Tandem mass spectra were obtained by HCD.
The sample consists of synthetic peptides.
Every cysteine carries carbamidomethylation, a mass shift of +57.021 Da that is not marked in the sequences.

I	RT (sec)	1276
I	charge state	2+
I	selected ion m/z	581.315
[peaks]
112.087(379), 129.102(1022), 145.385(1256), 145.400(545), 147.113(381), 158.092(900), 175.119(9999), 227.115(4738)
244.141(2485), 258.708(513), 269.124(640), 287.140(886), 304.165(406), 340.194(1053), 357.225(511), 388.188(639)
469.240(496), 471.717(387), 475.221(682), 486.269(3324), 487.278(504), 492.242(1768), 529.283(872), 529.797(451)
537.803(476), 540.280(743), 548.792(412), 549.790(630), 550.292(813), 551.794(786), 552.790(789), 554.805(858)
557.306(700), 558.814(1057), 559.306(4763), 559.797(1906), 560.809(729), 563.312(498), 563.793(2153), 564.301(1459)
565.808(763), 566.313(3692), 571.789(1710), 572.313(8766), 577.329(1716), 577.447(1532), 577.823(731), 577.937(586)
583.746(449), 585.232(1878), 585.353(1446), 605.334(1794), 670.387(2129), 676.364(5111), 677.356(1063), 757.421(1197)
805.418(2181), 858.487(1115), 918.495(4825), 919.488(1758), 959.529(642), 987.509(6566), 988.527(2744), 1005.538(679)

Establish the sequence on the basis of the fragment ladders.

With m/z 581.315 and charge 2+, the precursor has a neutral mass of 1160.615 Da.

y series | from C-terminus | start H2O + H+ (19.018):
y1 175.119: +156.101 = R
y2 304.165: +129.046 = E
y4 492.242: +188.077 = a gap (could be G + M, or S + T, in either order)
y5 605.334: +113.092 = L/I
y6 676.364: +71.030 = A
y7 805.418: +129.054 = E
y8 918.495: +113.077 = L/I
End of the y ladder to MH+: 243.13 = a gap (could be D + K, or R + S, in either order)

In the b series, reading runs from the N-terminus and begins at a proton (1.007):
b2 244.141: +243.134 = a gap (could be D + K, or R + S, in either order)
b3 357.225: +113.084 = L/I
b4 486.269: +129.044 = E
b5 557.306: +71.037 = A
b6 670.387: +113.081 = L/I
b7 757.421: +87.034 = S
b9 987.509: +230.088 = a gap (could be E + T, in either order)
(MH+ - H2O) less the final b ion: 156.10 = R

The complement of y 304.165 lies 101.04 from b 757.421: T

What the steps support is [243.134]LEALSTER; they leave the rest open. Leu and Ile weigh the same, so both are written L.

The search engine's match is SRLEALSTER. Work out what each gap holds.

SR accounts for the 243.134 gap (calc. 243.133).
Peptide mass: 1160.615 Da (calculated).

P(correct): 0.99
Peak labels: 112.087 R-NH3 immonium; 158.092 y1-NH3; 175.119 y1; 227.115 b2-NH3; 244.141 b2; 287.140 y2-NH3; 304.165 y2; 340.194 b3-NH3; 357.225 b3; 388.188 y3-NH3; 469.240 b4-NH3; 475.221 y4-NH3; 486.269 b4; 492.242 y4; 529.283 y9-NH3(2+); 537.803 y9(2+); 540.280 b5-NH3; 557.306 b5; 572.313 p-H2O(2+); 605.334 y5; 670.387 b6; 676.364 y6; 757.421 b7; 805.418 y7; 918.495 y8; 987.509 b9